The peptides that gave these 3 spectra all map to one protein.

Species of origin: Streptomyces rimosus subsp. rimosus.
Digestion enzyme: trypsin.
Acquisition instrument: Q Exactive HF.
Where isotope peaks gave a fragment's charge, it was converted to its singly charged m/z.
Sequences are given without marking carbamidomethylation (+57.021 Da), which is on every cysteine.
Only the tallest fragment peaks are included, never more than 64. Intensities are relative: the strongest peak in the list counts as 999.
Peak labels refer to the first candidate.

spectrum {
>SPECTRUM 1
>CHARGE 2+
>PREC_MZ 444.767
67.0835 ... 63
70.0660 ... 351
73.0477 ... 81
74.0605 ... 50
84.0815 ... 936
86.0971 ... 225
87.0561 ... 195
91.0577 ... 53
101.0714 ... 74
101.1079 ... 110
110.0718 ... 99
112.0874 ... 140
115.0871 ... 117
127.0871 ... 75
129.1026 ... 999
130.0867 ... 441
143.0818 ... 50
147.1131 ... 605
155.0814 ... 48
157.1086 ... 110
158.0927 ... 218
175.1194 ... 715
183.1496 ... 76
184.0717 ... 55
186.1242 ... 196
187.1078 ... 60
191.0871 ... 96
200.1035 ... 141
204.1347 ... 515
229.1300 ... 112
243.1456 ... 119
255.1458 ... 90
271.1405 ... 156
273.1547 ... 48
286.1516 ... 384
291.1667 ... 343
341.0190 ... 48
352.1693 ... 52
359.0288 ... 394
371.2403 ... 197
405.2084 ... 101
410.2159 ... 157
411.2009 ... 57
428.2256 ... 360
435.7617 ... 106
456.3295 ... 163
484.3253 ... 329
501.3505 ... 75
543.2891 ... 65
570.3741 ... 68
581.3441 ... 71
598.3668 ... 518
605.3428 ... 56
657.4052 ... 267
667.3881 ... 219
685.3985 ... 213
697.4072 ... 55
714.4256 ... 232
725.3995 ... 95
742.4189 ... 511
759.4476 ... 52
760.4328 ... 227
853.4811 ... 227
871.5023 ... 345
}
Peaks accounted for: y1 147.1131 | y2 204.1347 | y3 291.1667 | y4 405.2084 | b3 371.2403 | b4 484.3253 | b5 598.3668 | b6 685.3985 | b7 742.4189 | y1-H2O 129.1026 | y1-NH3 130.0867 | y2-H2O 186.1242 | y2-NH3 187.1078 | y3-H2O 273.1547 | b5-NH3 581.3441 | b6-H2O 667.3881 | b7-NH3 725.3995 | a4 456.3295 | a5 570.3741 | a6 657.4052 | a7 714.4256 | parent-H2O 2+ 435.7617 | T immonium 74.0605 | K-NH3 immonium 84.0815 | L/I immonium 86.0971 | N immonium 87.0561 | K immonium 101.1079 | R-NH3 immonium 112.0874
Sequences that fit:
- RITINSGK, probability 99%

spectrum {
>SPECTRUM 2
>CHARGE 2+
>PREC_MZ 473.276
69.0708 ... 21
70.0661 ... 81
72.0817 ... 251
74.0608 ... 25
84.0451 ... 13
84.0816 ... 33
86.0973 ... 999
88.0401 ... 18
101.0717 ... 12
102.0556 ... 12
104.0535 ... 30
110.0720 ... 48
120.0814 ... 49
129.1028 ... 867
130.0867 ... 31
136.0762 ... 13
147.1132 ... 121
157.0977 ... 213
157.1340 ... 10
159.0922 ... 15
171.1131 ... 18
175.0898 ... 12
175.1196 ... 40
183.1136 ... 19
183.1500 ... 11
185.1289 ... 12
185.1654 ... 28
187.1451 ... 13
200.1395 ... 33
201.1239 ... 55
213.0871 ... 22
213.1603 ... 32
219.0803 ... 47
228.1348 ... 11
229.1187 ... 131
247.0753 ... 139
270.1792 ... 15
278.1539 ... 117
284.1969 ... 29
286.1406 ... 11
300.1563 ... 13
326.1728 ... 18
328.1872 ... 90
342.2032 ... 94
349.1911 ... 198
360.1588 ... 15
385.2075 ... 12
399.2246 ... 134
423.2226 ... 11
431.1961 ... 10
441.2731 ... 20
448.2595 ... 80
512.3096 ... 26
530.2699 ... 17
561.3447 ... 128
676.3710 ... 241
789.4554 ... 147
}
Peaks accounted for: y1 147.1132 | y2 278.1539 | y3 349.1911 | y4 448.2595 | y5 561.3447 | y6 676.3710 | y7 789.4554 | b2 157.0977 | b3 270.1792 | b4 385.2075 | y1-NH3 130.0867 | a2 129.1028 | internal-VA 171.1131 | internal-VI-CO 185.1654 | internal-ID-CO 201.1239 | internal-VI 213.1603 | internal-ID 229.1187 | internal-LVA 284.1969 | internal-VID 328.1872 | internal-IDL 342.2032 | internal-DLVA 399.2246 | internal-VIDL 441.2731 | V immonium 72.0817 | K-NH3 immonium 84.0816 | L/I immonium 86.0973 | D immonium 88.0401 | M immonium 104.0535
Sequences that fit:
- GVIDLVAMK, probability 99%

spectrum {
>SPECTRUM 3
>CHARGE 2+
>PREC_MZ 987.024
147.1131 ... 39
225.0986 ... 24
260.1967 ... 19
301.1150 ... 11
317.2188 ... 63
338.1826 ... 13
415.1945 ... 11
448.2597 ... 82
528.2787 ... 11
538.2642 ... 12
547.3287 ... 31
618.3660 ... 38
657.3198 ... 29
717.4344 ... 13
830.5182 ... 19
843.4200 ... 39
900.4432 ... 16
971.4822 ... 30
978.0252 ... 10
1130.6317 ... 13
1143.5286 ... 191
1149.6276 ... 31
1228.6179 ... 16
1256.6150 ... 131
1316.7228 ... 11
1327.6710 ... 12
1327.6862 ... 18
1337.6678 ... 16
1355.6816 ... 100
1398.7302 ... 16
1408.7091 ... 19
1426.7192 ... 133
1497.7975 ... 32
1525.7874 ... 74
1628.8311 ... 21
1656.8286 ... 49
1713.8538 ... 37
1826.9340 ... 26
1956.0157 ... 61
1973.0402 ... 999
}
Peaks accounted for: y1 147.1131 | y2 260.1967 | y3 317.2188 | y4 448.2597 | y5 547.3287 | y6 618.3660 | y7 717.4344 | y8 830.5182 | y12 1130.6317 | y14 1316.7228 | b3 415.1945 | b4 528.2787 | b5 657.3198 | b7 843.4200 | b8 900.4432 | b9 971.4822 | b11 1143.5286 | b12 1256.6150 | b13 1355.6816 | b14 1426.7192 | b15 1525.7874 | b16 1656.8286 | b17 1713.8538 | b18 1826.9340 | b13-H2O 1337.6678 | b14-H2O 1408.7091 | a12 1228.6179 | a13 1327.6862 | a14 1398.7302 | a15 1497.7975 | a16 1628.8311 | parent-H2O 2+ 978.0252 | parent 1973.0402 | internal-GAGD 301.1150
Sequences that fit:
- REEIESVGAGDIVAVMGLK, probability 99%

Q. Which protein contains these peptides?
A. Elongation factor G (fusA1, A0ABY3Z3I9).

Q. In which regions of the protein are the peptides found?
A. GVIDLVAMK (179-187), RITINSGK (253-260), REEIESVGAGDIVAVMGLK (376-394).

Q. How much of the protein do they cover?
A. covered=36; length=706 residues; coverage=5%